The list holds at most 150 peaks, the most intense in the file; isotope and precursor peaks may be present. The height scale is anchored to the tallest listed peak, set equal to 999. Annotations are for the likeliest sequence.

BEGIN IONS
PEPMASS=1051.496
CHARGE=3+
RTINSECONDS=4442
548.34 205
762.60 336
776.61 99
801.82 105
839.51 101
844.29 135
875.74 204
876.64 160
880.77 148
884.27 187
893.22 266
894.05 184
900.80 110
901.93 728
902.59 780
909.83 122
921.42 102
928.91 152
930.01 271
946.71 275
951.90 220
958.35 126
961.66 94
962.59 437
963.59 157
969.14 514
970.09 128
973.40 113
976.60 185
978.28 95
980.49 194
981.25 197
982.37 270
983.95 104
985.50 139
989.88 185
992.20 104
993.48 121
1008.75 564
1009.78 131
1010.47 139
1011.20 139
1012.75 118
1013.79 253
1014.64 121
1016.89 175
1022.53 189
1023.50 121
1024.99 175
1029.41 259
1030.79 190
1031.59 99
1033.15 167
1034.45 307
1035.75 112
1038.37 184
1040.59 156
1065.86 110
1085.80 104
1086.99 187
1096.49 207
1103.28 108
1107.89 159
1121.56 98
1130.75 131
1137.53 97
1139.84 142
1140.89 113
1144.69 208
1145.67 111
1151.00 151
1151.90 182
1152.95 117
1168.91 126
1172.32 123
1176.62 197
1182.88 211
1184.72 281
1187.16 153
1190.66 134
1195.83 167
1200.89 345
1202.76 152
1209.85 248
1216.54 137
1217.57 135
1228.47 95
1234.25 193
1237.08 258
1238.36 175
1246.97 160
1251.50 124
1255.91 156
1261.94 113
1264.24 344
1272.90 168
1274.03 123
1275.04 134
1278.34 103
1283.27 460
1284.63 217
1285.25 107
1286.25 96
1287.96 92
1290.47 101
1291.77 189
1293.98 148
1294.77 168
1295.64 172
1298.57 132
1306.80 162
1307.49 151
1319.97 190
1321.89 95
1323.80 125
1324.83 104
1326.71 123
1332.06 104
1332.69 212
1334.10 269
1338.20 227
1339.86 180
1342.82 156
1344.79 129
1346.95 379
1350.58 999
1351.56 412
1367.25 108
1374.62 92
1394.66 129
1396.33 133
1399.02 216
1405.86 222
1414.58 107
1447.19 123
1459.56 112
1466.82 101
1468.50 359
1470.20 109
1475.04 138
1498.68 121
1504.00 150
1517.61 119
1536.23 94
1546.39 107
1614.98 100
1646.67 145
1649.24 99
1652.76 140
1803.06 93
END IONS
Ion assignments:
- y5, 548.34
- y7 +TI, 762.60
- y8 +L, 875.74
- y9 +S, 962.59
- y11 +EV, 1190.66
- y12 +A, 1261.94
- y17, 1803.06
- y17^2+, 901.93
- y18^2+ +V, 951.90
- y19^2+ +N, 1008.75
- y23^2+, 1209.85
- y24^2+ +F, 1283.27
- y25^2+ +I, 1339.86
- b10, 1137.53
- b11 +N, 1251.50
- b12 +V, 1350.58
- b17^2+, 946.71
- b21^2+, 1139.84
- b23^2+ +LT, 1246.97
- b25^2+ +IS, 1346.95
- b27^2+ +NE, 1468.50
- b28^2+ +A, 1504.00
- y23-18^2+, 1200.89
- y9 isotope, 963.59
- b12 isotope, 1351.56
Interpretation: MEDVIFN(deam)GTENVPAQNMAEVSLTISNEAK
Reliability: more likely than not, 65%
Lower-ranked matches: MEDVIFNGTEN(deam)VPAQNMAEVSLTISNEAK, less likely, 20%; anything else, less likely, 15%
Same sequence; the site is what is uncertain.
Measured neutral mass: 3151.466 Da

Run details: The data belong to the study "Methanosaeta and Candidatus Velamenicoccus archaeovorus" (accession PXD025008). Conditions of this sample: run type: fraction series; organism: Methanosaeta and Candidatus Velamenicoccus archaeovorus (enrichment culture); material: cells; medium: methanogenic medium with limonene as carbon source; extract: 10 000 S pellet (10kS cells); fraction: gel slice 02. Protease used: trypsin. Fragmentation: CID; instrument: LTQ Orbitrap Velos. Expect fragment mass errors of up to 0.5 m/z.